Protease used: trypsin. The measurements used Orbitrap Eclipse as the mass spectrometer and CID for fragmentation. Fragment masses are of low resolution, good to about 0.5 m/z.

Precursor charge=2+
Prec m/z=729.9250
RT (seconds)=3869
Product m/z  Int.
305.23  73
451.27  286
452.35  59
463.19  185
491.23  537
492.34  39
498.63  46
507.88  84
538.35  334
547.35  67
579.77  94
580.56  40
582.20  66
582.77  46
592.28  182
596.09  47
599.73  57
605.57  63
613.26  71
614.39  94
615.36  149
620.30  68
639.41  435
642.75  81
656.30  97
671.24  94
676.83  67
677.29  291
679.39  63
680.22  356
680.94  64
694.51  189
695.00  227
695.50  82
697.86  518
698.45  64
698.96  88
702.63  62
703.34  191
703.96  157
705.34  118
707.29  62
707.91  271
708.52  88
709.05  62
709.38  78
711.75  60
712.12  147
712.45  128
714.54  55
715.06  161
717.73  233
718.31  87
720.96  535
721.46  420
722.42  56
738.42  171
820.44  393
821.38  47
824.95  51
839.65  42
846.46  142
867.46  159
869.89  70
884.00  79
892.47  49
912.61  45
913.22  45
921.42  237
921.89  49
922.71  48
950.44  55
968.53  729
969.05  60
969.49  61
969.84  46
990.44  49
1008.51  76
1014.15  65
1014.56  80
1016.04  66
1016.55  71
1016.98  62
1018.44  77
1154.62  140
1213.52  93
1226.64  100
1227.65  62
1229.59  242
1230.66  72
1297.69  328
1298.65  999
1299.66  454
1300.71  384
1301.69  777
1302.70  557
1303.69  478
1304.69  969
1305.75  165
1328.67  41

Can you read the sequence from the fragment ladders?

Precursor record: m/z 729.9250 | charge 2+ | neutral mass 1457.835 Da.

For the y series, read from the C-terminus and start from water plus a proton (19.018):
y1 451.27: +432.25 = K(+304.21)
y2 538.35: +87.08 = S
y3 639.41: +101.06 = T
y4 738.42: +99.01 = V
y5 867.46: +129.04 = E
y6 968.53: +101.07 = T
Whole peptide (MH+) minus the last y ion: 490.31 = W with the terminal +304.21

The b ions, taken from the N-terminus, build up from a proton (1.007):
b1 491.23: +490.22 = W with the terminal +304.21
b2 592.28: +101.05 = T
b4 820.44: +228.16 = a gap (could be D + L/I, or E + V, or M + P, or N + N, in either order)
b5 921.42: +100.98 = T
b6 1008.51: +87.09 = S
MH+ - H2O - last b ion: 432.32 = K(+304.21)

It matches [TMTpro]-WTEVTSK[TMTpro], which is 1457.838 Da by calculation.

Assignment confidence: confident, 99%
Peak annotations: y1 +K[TMTpro] at 451.27 | y2 +S at 538.35 | y3 +T at 639.41 | y4 +V at 738.42 | y5 +E at 867.46 | y6 +T at 968.53 | b1 +[TMTpro]-W at 491.23 | b2 +T at 592.28 | b4 +EV at 820.44 | b5 +T at 921.42 | b6 +S at 1008.51 | y6-H2O at 950.44 | b3-H2O at 703.34 | b6-H2O at 990.44 | a1 at 463.19 | p-H2O++ at 720.96 | y1 iso1 at 452.35 | b1 iso1 at 492.34 | b4 iso1 at 821.38